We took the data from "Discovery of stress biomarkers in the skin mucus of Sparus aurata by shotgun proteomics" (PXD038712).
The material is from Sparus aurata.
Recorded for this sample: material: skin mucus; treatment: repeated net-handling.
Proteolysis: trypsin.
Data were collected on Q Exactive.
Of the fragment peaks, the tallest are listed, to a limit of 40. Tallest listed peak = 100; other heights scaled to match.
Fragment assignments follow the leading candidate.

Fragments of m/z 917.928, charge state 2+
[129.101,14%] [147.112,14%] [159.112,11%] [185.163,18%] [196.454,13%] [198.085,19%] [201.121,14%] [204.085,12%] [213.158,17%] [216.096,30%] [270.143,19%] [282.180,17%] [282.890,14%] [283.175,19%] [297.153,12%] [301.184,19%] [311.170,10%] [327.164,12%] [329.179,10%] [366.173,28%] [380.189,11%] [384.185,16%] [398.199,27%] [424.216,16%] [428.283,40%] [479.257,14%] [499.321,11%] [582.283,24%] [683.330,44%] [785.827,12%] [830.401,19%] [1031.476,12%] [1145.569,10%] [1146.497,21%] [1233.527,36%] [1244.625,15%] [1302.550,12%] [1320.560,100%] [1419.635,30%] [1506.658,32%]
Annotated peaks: y1 147.112, y3 424.216, y5 582.283, y6 683.330, y7 830.401, y9 1031.476, y10 1146.497, y11 1233.527, y12 1320.560, y13 1419.635, y14 1506.658, b3 216.096, b4 329.179, y1-H2O 129.101, y12-H2O 1302.550, b3-H2O 198.085, b4-H2O 311.170, b5-H2O 398.199, a4 301.184, internal SL 201.121
Top hit: AGSLSVSSDNSFTGTNYK
Posterior probability: 0.99
PTMs: none
Chemical formula: C77H119N21O31
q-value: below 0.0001
Protein: Eukaryotic translation initiation factor 2-alpha kinase 2 (A0A671VI25)
Residues: 192-209
Protein's organism: Sparus aurata
Order not fixed by the main ion series: A1-S3, N10-S11, G14-T15, N16-Y17